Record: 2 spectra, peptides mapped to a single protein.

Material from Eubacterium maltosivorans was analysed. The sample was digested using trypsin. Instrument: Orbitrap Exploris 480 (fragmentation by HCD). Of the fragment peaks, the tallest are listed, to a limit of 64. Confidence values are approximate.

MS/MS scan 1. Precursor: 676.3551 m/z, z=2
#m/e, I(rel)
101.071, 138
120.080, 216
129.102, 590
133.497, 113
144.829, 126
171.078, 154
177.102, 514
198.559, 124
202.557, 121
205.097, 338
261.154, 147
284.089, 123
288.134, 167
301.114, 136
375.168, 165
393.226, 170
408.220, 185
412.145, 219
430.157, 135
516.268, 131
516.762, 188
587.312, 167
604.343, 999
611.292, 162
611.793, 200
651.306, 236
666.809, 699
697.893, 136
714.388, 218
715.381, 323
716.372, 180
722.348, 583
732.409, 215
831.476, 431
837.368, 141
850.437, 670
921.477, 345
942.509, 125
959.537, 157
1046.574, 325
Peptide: GFTSQVQPVFNK (0.99)
Fragment annotation:
- y2, 261.154
- y3, 408.220
- y5, 604.343
- y6, 732.409
- y7, 831.476
- y8, 959.537
- y9, 1046.574
- b2, 205.097
- y1-H2O, 129.102
- y5-NH3, 587.312
- y6-NH3, 715.381
- y8-NH3, 942.509
- b3-H2O, 288.134
- b4-H2O, 375.168
- a2, 177.102
- Q immonium, 101.071
- F immonium, 120.080

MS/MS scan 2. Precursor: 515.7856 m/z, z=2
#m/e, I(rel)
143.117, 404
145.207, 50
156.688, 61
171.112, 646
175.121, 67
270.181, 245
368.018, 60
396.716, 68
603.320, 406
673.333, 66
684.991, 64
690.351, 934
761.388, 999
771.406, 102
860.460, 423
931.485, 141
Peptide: VAVASGGSNIR (0.99)
Fragment annotation:
- y1, 175.121
- y6, 603.320
- y7, 690.351
- y8, 761.388
- y9, 860.460
- y10, 931.485
- b2, 171.112
- b3, 270.181
- y7-NH3, 673.333
- a2, 143.117

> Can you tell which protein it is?
Ferredoxin (CPZ25_017175, A0A4V1GME3).

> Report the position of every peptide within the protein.
GFTSQVQPVFNK (175-186), VAVASGGSNIR (472-482).

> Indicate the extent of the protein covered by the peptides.
Together they cover 23 out of 583 residues (4%).